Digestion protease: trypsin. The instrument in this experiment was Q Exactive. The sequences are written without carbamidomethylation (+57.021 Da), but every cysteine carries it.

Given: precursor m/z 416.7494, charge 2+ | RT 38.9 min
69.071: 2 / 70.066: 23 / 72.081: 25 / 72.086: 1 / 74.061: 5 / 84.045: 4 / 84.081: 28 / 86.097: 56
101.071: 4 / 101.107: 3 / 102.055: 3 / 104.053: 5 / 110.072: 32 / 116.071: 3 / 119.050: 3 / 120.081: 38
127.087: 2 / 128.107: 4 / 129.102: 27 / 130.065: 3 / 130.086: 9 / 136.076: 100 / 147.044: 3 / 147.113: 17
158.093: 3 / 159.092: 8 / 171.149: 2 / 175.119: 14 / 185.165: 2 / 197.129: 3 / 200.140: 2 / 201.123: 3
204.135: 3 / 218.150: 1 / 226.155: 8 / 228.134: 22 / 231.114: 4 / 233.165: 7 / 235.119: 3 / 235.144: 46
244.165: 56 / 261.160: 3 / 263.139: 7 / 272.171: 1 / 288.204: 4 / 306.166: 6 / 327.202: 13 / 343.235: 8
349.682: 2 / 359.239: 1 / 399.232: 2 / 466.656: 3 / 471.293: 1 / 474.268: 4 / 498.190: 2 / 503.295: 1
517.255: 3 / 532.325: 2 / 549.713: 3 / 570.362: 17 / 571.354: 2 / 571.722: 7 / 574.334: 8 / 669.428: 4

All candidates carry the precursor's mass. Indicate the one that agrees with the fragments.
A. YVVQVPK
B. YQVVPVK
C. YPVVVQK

(A)
Matched ions (b and y): 7 for A, 3 for B and 2 for C.

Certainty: confident
Fragment assignments: 147.113 = y1+, 244.165 = y2+, 343.235 = y3+, 471.293 = y4+, 570.362 = y5+, 669.428 = y6+, 263.139 = b2+, 129.102 = y1-H2O+, 130.086 = y1-NH3+, 226.155 = y2-H2O+, 235.144 = a2+, 197.129 = internal VP, 200.140 = internal VQ-CO, 228.134 = internal VQ, 327.202 = internal VVQ, 70.066 = immonium P, 72.081 = immonium V, 84.045 = immonium Q-NH3, 84.081 = immonium K-NH3, 101.071 = immonium Q, 101.107 = immonium K, 136.076 = immonium Y